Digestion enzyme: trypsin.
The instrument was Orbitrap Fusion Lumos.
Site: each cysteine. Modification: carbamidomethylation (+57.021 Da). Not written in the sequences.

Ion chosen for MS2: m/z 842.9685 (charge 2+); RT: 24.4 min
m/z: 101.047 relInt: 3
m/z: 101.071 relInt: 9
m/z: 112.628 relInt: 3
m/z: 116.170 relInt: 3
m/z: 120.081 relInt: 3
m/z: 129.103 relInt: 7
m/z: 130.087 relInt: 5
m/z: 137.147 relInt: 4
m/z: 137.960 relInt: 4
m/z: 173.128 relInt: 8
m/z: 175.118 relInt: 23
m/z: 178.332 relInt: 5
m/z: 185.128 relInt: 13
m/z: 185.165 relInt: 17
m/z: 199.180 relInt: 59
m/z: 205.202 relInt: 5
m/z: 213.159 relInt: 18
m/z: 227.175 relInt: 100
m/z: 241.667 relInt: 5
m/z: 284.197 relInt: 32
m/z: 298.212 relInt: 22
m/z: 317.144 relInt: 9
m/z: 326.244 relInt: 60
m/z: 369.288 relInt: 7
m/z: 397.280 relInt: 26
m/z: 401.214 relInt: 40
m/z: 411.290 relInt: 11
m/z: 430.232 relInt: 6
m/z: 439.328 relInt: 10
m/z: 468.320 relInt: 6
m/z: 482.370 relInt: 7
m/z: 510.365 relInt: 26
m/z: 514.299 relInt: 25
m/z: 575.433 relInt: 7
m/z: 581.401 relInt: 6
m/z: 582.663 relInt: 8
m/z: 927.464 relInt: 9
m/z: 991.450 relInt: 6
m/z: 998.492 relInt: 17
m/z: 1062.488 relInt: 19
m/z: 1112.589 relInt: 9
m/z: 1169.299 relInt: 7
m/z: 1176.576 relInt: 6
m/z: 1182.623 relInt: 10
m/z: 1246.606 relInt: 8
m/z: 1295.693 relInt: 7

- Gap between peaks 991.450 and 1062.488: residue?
  Taking the difference yields 71.038, in agreement with alanine (A), residue mass 71.037.

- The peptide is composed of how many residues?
  It contains 15 residues.

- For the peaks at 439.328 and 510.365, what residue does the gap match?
  The residue mass of alanine (A) is 71.037, which matches the gap of 71.037.

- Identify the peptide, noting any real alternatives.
  LIVLAIANTM(ox)DLPER
Estimated confidence: very high, 99%

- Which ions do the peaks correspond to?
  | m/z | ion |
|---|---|
| 175.118 | y1 |
| 185.128 | int LA |
| 185.165 | int IV-CO |
| 199.180 | a2 |
| 213.159 | int IV |
| 227.175 | b2 |
| 284.197 | int VLA |
| 298.212 | int LAI |
| 326.244 | b3 |
| 397.280 | int IVLA |
| 401.214 | y3 |
| 439.328 | b4 |
| 482.370 | a5 |
| 510.365 | b5 |
| 514.299 | y4 |
| 991.450 | y8 |
| 998.492 | y9-CH4SO |
| 1062.488 | y9 |
| 1246.606 | y11 |
| 1295.693 | y12-CH4SO |

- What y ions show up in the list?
  y1, y3, y4, y8, y9 and y11.

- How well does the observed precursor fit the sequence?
  We calculate m/z 842.9687, so the error is -0.3 ppm.